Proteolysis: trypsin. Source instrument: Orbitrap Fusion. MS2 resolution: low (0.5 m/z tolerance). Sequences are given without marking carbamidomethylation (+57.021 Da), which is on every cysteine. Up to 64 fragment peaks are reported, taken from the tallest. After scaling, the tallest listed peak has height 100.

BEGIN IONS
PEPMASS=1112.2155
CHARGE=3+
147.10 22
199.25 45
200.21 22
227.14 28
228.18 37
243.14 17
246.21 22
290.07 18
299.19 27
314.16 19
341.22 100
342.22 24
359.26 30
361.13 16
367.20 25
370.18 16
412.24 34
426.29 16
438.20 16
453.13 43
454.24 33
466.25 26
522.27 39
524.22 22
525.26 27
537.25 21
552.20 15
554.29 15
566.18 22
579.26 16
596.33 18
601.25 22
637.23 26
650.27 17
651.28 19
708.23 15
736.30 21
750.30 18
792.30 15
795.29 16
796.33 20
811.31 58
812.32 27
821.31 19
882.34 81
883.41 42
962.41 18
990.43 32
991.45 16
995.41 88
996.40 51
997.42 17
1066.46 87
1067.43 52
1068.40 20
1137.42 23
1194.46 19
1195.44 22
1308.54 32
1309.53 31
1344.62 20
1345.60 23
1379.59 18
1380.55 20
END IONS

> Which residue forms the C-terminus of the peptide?
Residue: lysine (K).

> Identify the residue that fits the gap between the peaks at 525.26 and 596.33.
The spacing comes out at 71.07. That corresponds to alanine (A), residue mass 71.04.

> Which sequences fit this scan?
1. LINLAAAEGHPSAVMDMSFANQALACEYLVK 99%

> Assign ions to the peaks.
147.10 y(1) | 246.21 y(2) | 359.26 y(3) | 522.27 y(4) | 651.28 y(5) | 811.31 y(6) | 882.34 y(7) | 995.41 y(8) | 1066.46 y(9) | 1194.46 y(10) | 1308.54 y(11) | 1379.59 y(12) | 227.14 b(2) | 525.26 b(5) | 596.33 b(6) | 796.33 b(8) | 990.43 b(10) | 1344.62 b(14) | 228.18 y(2)-18 | 579.26 b(6)-17 | 650.27 b(7)-17 | 199.25 a(2) | 962.41 a(10) | 341.22 b(3) or y(3)-18 | 812.32 y(6) 13C | 883.41 y(7) 13C | 991.45 b(10) 13C | 996.40 y(8) 13C | 1067.43 y(9) 13C | 1309.53 y(11) 13C

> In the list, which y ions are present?
y1, y2, y3, y4, y5, y6, y7, y8, y9, y10, y11 and y12.

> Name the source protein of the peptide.
Adenosylhomocysteinase (ahcY, Q111K6), residues 345 to 375.

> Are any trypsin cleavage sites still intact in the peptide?
No.